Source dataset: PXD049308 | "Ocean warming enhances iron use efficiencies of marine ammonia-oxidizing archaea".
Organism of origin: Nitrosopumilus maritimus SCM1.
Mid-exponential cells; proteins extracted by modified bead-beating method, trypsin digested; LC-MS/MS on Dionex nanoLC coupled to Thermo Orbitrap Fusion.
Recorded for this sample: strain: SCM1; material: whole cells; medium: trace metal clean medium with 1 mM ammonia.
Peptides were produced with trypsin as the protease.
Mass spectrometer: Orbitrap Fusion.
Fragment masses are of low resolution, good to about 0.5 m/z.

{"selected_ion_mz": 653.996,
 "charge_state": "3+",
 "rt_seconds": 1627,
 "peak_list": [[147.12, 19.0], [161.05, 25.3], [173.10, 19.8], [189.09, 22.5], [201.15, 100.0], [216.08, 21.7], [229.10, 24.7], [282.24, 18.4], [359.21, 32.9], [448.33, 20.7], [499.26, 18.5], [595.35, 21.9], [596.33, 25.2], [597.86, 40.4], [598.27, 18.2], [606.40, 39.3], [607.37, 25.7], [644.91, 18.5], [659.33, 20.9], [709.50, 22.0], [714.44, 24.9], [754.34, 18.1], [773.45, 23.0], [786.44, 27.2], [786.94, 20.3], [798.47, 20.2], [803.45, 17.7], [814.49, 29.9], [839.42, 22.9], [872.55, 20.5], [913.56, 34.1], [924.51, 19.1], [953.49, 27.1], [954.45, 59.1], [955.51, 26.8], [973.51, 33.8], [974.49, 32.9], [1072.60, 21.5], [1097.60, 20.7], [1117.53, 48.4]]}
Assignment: DLQTVETTVTVNYHPDK (0.99)
Mods: none; Monoisotopic mass: 1958.9585 Da; Backbone bonds with an ion: 8 of 16; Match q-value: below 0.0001; Species: Nitrosopumilus maritimus; Order not shown by the fragments: D1-L2, Q3-T8, Y13-H14, P15-D16
Annotated peaks:
m/z 147.12: y1
m/z 201.15: a2
m/z 229.10: b2
m/z 359.21: y3
m/z 659.33: y5
m/z 773.45: y6
m/z 872.55: y7
m/z 973.51: y8
m/z 1072.60: y9